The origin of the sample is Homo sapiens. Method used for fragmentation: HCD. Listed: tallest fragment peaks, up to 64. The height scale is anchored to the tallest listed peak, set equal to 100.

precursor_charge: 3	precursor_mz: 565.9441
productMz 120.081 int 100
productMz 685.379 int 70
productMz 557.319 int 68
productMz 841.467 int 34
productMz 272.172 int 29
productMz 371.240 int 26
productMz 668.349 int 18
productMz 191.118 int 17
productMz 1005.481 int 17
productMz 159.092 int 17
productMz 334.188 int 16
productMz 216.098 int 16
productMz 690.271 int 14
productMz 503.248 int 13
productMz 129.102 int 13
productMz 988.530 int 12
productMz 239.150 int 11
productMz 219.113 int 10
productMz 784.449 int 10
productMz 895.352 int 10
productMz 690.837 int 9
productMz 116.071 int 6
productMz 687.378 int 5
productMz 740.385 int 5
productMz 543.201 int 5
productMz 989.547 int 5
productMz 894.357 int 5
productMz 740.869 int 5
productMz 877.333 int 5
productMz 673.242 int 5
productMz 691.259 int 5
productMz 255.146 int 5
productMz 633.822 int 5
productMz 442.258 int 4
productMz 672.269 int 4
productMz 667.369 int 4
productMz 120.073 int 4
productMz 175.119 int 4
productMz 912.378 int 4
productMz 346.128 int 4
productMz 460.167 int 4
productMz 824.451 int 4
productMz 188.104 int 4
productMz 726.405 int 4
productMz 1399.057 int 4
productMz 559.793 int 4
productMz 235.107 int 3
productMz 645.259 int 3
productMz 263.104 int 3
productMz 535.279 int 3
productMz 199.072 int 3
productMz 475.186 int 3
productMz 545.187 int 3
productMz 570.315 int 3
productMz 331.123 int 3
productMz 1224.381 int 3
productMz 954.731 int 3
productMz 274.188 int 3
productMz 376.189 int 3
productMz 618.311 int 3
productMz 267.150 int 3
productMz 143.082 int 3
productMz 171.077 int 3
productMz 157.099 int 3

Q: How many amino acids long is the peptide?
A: The peptide has 14 residues.

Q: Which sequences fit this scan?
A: NTDETFFGVQWVRP (confident, 99%)

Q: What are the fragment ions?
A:
- y1, 116.071
- immonium F, 120.081
- internal-GV-28, 129.102
- internal-GV, 157.099
- immonium W, 159.092
- a2, 188.104
- b2-17, 199.072
- b2, 216.098
- y2-17, 255.146
- y2, 272.172
- b3, 331.123
- y3, 371.240
- internal-WVR, 442.258
- b4, 460.167
- b5-18, 543.201
- y4, 557.319
- y9-17(2+), 559.793
- internal-QWVR, 570.315
- y5-17, 668.349
- y5, 685.379
- b6-18, 690.271
- b6-17, 691.259
- y12(2+), 740.869
- y6, 784.449
- y7-17, 824.451
- y7, 841.467
- b8-18, 894.357
- b8-17, 895.352
- b8, 912.378
- y8, 988.530

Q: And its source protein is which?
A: CD70 antigen (CD70, P32970), residues 180 to 193.

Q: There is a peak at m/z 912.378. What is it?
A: m/z 912.378 corresponds to b8, i.e. the first 8 residues (NTDETFFG), charge 1+.

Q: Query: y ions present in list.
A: y1, y2, y3, y4, y5, y6, y7, y8 and y12.